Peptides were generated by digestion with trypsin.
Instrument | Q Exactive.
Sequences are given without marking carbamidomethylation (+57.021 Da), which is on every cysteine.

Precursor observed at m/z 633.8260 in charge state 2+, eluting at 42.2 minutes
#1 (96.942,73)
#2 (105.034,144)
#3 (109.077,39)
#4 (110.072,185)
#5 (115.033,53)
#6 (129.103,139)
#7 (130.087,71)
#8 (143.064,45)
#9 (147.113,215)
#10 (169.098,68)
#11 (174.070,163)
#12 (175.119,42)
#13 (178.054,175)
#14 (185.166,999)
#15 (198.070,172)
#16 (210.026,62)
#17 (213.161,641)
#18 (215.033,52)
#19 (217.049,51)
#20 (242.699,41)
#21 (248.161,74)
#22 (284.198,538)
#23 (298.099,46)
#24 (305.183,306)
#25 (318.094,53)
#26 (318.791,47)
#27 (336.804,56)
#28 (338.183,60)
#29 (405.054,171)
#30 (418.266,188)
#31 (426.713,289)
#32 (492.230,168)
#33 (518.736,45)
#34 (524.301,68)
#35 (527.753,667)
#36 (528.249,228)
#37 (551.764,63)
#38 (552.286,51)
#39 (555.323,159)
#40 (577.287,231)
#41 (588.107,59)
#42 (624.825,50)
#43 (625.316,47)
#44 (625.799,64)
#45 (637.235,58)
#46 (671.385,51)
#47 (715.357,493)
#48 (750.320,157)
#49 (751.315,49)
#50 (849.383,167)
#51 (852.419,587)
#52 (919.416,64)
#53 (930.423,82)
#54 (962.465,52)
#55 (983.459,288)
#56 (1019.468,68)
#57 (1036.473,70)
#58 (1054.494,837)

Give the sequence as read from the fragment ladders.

A neutral mass of 1265.637 Da follows from the precursor at m/z 633.8260 with charge 2+.

Starting from water plus a proton (19.018), the y series reads from the C-terminus:
y1 147.113: +128.095 = K
y2 248.161: +101.048 = T
y3 305.183: +57.022 = G
y4 418.266: +113.083 = L/I
y5 555.323: +137.057 = H
y6 715.357: +160.034 = C(+57.02)
y7 852.419: +137.062 = H
y8 983.459: +131.040 = M
y9 1054.494: +71.035 = A
Subtracting the last y ion from MH+: 212.15 = tentatively L/I + V, order unknown

For the b series, read from the N-terminus and start from a proton (1.007):
b2 213.161: +212.154 = tentatively L/I + V, order unknown
b3 284.198: +71.037 = A
b? 849.383: +565.185 = residues left unassigned
b? 962.465: +113.082 = L/I
Going from the last b ion to the whole peptide (MH+ minus water): 286.17 = residues left unassigned

Result: (212.154 Da)AMHCHLGTK, incomplete where a mass is shown. Read L as L or I.

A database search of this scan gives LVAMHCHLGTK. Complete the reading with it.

212.154: LV, 212.152 by calculation
Total: 1265.637 Da calculated, 1265.637 Da from the precursor.

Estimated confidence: confident
Peak annotations:
110.07 → imm H
129.10 → y1-H2O
130.09 → y1-NH3
147.11 → y1
185.17 → a2
213.16 → b2
248.16 → y2
284.20 → b3
298.10 → int. HC
305.18 → y3
418.27 → y4
426.71 → y7++
492.23 → y8++
527.75 → y9++
551.76 → b10-H2O++
555.32 → y5
577.29 → y10++
624.83 → parent-H2O++
625.32 → parent-NH3++
715.36 → y6
849.38 → b7
852.42 → y7
962.47 → b8
983.46 → y8
1036.47 → y9-H2O
1054.49 → y9